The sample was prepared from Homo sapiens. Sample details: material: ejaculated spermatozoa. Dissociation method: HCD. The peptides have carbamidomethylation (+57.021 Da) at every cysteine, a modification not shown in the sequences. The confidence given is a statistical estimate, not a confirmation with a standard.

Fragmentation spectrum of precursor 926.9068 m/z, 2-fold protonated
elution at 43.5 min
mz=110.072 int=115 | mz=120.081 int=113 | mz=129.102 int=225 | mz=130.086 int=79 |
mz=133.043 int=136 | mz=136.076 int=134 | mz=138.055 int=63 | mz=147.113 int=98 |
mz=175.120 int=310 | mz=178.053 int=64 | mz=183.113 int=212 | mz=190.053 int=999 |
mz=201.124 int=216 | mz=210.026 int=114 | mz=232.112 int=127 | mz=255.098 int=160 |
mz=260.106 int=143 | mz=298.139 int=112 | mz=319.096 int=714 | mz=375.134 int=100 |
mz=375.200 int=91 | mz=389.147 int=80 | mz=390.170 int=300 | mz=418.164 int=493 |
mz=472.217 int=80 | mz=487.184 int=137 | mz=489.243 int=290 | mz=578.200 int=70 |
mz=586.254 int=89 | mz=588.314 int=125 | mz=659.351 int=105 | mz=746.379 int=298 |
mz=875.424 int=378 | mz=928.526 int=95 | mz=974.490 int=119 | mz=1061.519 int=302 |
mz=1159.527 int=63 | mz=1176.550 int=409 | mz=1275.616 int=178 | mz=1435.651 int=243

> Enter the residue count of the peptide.
Residue count: 16.

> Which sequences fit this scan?
1) (ac)-M(ox)EVCVDSVESAVNAER (0.99)

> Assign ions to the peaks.
immonium C(cam) at 133.043, y(1) at 175.120, b(1) at 190.053, int. VC-CO at 232.112, b(2)-CH4SO at 255.098, int. VC at 260.106, b(2) at 319.096, int. CVD at 375.134, y(3) at 375.200, int. EVC at 389.147, a(3) at 390.170, b(3) at 418.164, y(4)-NH3 at 472.217, y(4) at 489.243, b(4) at 578.200, y(5) at 588.314, y(6) at 659.351, y(7) at 746.379, y(8) at 875.424, y(9) at 974.490, y(10) at 1061.519, y(11)-NH3 at 1159.527, y(11) at 1176.550, y(12) at 1275.616, y(13) at 1435.651